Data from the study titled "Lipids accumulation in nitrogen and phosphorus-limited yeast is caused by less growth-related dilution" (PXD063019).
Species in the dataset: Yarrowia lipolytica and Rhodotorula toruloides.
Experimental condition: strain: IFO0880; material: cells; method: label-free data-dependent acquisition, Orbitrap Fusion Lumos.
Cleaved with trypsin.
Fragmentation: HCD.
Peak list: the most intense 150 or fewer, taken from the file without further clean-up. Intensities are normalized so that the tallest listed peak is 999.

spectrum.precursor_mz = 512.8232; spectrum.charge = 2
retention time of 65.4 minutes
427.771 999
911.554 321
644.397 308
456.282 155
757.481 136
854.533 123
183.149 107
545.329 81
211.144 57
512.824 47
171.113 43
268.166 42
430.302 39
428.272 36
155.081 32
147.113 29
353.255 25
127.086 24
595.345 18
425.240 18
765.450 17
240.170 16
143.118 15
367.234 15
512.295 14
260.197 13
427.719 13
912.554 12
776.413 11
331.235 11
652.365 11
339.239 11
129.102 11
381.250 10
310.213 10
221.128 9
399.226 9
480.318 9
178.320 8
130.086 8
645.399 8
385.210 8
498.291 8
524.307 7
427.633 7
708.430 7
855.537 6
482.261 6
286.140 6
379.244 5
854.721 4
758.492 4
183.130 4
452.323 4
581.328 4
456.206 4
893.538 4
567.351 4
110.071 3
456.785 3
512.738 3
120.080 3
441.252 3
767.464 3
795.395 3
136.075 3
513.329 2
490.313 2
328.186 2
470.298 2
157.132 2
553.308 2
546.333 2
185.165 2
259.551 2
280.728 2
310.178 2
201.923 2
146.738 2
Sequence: IGPIVDVALK [very strong, 99%]
Calculated mass: 1023.6328 Da
Mass error: -1.0 ppm
Intensity explained: 94%
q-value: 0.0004
Order not fixed by the main ion series: none
Ions assigned:
147.113 → y(1)
260.197 → y(2)
331.235 → y(3)
430.302 → y(4)
545.329 → y(5)
644.397 → y(6)
757.481 → y(7)
379.244 → y(7)²⁺
854.533 → y(8)
427.771 → y(8)²⁺
911.554 → y(9)
456.282 → y(9)²⁺
171.113 → b(2)
268.166 → b(3)
381.250 → b(4)
480.318 → b(5)
595.345 → b(6)
765.450 → b(8)
129.102 → y(1)-H2O
130.086 → y(1)-NH3
893.538 → y(9)-H2O
143.118 → a(2)
240.170 → a(3)
353.255 → a(4)
452.323 → a(5)
567.351 → a(6)
512.824 → precursor²⁺
127.086 → internal GP-CO
155.081 → internal GP
183.149 → internal PI-CO
211.144 → internal PI
286.140 → internal DVA
310.213 → internal PIV
328.186 → internal IVD
367.234 → internal GPIV
385.210 → internal VDVA
399.226 → internal DVAL
425.240 → internal PIVD
524.307 → internal PIVDV
428.272 → y(8)²⁺ M+1
456.785 → y(9)²⁺ M+1
513.329 → precursor²⁺ M+1
546.333 → y(5) M+1
645.399 → y(6) M+1
855.537 → y(8) M+1
912.554 → y(9) M+1